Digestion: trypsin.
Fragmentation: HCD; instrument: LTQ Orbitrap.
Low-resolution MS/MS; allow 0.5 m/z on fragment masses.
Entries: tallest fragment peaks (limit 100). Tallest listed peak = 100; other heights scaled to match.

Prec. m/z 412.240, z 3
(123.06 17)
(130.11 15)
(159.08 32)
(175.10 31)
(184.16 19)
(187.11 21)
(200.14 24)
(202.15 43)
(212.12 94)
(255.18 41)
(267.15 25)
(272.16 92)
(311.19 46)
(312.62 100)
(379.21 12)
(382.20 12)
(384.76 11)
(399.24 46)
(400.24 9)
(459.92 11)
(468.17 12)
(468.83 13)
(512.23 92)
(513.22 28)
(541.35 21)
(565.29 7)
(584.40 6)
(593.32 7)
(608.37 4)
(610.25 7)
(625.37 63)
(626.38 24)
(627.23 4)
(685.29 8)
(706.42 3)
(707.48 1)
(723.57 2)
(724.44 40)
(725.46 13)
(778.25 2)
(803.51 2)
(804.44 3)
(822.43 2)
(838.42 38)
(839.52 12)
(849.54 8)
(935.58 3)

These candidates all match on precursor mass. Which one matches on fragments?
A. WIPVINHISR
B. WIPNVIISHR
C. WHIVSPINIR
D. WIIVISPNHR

The answer is B, WIPNVIISHR. Matched ions (b and y): 7 for A, 12 for B, 3 for C and 9 for D.

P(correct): 0.99
Peak identities: {"159.08": "imm. W", "175.10": "y1", "200.14": "y3++", "272.16": "a2", "312.62": "y8+++", "379.21": "b3-H2O", "382.20": "y3-NH3", "399.24": "y3", "400.24": "y3 isotope", "468.17": "y8++", "512.23": "y4", "513.22": "y4 isotope", "593.32": "b5-NH3", "608.37": "y5-NH3", "610.25": "b5", "625.37": "y5", "626.38": "y5 isotope", "724.44": "y6", "725.46": "y6 isotope", "838.42": "y7", "839.52": "y7 isotope", "935.58": "y8"}